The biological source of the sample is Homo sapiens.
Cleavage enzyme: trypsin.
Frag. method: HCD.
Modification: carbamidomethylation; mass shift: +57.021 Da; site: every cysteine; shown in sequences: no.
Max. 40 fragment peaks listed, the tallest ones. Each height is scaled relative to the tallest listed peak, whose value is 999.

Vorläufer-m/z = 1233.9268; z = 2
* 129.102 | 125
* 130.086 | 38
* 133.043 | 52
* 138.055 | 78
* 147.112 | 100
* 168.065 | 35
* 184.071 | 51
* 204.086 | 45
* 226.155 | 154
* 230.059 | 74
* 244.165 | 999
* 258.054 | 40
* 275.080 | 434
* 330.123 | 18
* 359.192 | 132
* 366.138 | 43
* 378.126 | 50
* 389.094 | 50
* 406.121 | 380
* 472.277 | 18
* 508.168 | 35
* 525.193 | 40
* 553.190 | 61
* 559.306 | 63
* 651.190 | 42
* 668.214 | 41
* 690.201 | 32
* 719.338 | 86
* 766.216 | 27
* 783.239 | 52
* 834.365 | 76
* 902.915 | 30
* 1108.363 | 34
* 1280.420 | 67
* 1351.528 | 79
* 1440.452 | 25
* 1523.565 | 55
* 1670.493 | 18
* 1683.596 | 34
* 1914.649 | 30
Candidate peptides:
1. CNMFDDCGDGSDEEDCSIDPK selected as M+1, 90%
Modifications: only the fixed ones
Elemental formula: C94H140N26O44S4
Calculated mass: 2464.8400 Da
Matched intensity: 84%
Bonds covered: 14 of 20
From protein: Prolow-density lipoprotein receptor-related protein 1 (LRP1, Q07954)
Position in protein: 3761-3781
Organism: Homo sapiens
Residues the ladder does not order: C1-N2, G8-D9, G10-E14
Assignments: {"129.102": "y1-H2O", "130.086": "y1-NH3", "133.043": "a1", "147.112": "y1", "226.155": "y2-H2O", "244.165": "y2", "258.054": "b2-NH3", "275.080": "b2", "359.192": "y3", "378.126": "a3", "389.094": "b3-NH3", "406.121": "b3", "472.277": "y4", "525.193": "a4", "553.190": "b4", "559.306": "y5", "651.190": "b5-NH3", "668.214": "b5", "719.338": "y6", "766.216": "b6-NH3", "783.239": "b6", "834.365": "y7", "1351.528": "y12", "1523.565": "y14", "1683.596": "y15"}